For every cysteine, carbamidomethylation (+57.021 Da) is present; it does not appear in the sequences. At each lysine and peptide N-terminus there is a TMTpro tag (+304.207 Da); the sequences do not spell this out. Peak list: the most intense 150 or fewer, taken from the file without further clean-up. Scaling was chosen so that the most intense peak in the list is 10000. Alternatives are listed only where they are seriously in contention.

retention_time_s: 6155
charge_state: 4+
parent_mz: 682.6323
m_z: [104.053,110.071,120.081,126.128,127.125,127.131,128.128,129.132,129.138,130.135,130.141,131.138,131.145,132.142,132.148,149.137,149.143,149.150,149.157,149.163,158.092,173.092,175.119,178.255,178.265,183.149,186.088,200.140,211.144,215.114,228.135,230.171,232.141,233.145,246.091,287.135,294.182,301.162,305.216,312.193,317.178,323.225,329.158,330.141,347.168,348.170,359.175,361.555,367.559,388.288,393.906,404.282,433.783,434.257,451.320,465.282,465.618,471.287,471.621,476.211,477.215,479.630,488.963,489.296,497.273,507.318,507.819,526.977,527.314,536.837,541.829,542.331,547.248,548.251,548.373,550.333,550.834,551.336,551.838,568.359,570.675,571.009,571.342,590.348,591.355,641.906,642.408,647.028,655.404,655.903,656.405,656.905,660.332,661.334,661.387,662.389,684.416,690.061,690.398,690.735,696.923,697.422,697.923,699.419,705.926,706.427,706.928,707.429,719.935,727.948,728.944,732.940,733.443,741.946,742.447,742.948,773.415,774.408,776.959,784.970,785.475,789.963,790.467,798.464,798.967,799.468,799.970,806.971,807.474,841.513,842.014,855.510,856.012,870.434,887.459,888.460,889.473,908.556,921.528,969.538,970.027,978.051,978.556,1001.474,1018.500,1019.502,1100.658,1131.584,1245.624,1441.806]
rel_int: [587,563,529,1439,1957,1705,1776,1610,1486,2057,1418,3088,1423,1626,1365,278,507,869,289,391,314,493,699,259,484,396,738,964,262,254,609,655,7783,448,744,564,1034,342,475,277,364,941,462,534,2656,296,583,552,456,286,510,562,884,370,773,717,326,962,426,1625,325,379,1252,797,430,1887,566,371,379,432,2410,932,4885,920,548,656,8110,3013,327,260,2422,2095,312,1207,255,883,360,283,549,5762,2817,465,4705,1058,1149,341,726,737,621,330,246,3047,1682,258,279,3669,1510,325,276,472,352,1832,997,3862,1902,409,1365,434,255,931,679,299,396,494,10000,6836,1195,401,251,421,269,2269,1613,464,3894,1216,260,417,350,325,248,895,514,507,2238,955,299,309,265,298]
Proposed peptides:
* EKFSPLTANLMNLLAEN(+0.98)GR, firm
Bond coverage: 17 of 18
Observed mass: 2726.500 Da
Stretches of unproven order: P5-L6
Fragment assignments: 798.967 b(9)++, 550.834 b(4)++, 232.141 y(2), 799.468 b(9)++ isotope, 655.903 b(6)++, 547.248 y(5), 660.332 y(6), 887.459 y(8), 741.946 b(8)++, 706.427 b(7)++, 131.138 reporter ion, 697.422 b(7)-H2O++, 551.336 b(4)++ isotope, 656.405 b(6)++ isotope, 347.168 y(3), 541.829 b(4)-H2O++, 855.510 b(10)++, 1018.500 y(9), 130.135 reporter ion, 127.125 reporter ion, 742.447 b(8)++ isotope, 507.318 b(3)++, 732.940 b(8)-H2O++, 128.128 reporter ion, 127.131 reporter ion, 697.923 b(7)-H2O++ isotope, 132.142 reporter ion, 476.211 y(4), 856.012 b(10)++ isotope, 129.132 reporter ion, 706.928 b(7)++ isotope, 129.138 reporter ion, 126.128 reporter ion, 131.145 reporter ion, 130.141 reporter ion, 132.148 reporter ion, 773.415 y(7), 888.460 y(8) isotope, 799.970 b(9)++ 2nd isotope, 661.334 y(6) isotope, 294.182 int. PLT-H2O, 733.443 b(8)-H2O++ isotope, 200.140 int. NL-CO, 1019.502 y(9) isotope, 542.331 b(4)-H2O++ isotope, 548.251 y(5) isotope, 978.051 b(12)++, 433.783 b(2)++, 246.091 int. MN, 186.088 int. AN, 175.119 y(1), 228.135 int. NL, 104.053 imm M, 359.175 int. NLM, 507.819 b(3)++ isotope, 287.135 int. TAN, 330.141 y(3)-NH3, 120.081 imm F, 978.556 b(12)++ isotope, 1001.474 y(9)-NH3, 173.092 int. TA, 305.216 tag ion, 656.905 b(6)++ 2nd isotope, 870.434 y(8)-NH3, 329.158 y(3)-H2O, 233.145 y(2) isotope, 497.273 int. PLTAN, 742.948 b(8)++ 2nd isotope, 183.149 int. PL-CO, 790.467 b(9)-H2O++ isotope, 434.257 b(1), 551.838 b(4)++ 2nd isotope, 477.215 y(4) isotope, 969.538 b(12)-NH3++, 707.429 b(7)++ 2nd isotope, 158.092 y(1)-NH3, 1131.584 y(10), 1100.658 b(4), 789.963 b(9)-H2O++, 348.170 y(3) isotope, 312.193 int. PLT, 1245.624 y(11), 211.144 int. PL, 215.114 y(2)-NH3

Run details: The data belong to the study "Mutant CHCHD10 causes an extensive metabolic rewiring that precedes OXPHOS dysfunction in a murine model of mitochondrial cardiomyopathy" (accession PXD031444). The sample was sourced from Mus musculus. The study asks how mutant CHCHD10 drives metabolic rewiring and the mitochondrial integrated stress response in the heart before bioenergetic failure. Heart tissue from CHCHD10 knock-in mutant mice and wild-type controls was profiled by proteomics. Conditions of this sample: material: heart. Proteins were proteolysed with trypsin. Instrument: Orbitrap Fusion Lumos (fragmentation by HCD).